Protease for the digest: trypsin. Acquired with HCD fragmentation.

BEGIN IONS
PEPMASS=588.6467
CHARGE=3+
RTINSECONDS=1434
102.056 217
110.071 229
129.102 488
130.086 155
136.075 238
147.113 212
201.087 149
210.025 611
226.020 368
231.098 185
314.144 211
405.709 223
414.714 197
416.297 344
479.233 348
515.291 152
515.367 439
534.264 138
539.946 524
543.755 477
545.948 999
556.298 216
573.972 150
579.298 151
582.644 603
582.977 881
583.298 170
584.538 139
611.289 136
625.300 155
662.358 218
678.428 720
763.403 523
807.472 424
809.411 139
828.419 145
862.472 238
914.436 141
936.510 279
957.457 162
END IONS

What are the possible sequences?
1. TERKPSEEEYVIRK, 99%

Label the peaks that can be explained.
mz,ion
147.11,y1
416.30,y3
515.37,y4
678.43,y5
807.47,y6
936.51,y7
231.10,b2
515.29,b4
828.42,b7
414.71,b7^2+
957.46,b8
479.23,b8^2+
543.76,b9^2+
809.41,b13^2+
129.10,y1-H2O
130.09,y1-NH3
405.71,b7-H2O^2+
582.64,precursor-H2O^3+
582.98,precursor-NH3^3+
102.06,E immonium
136.08,Y immonium

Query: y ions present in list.
y1, y3, y4, y5, y6 and y7.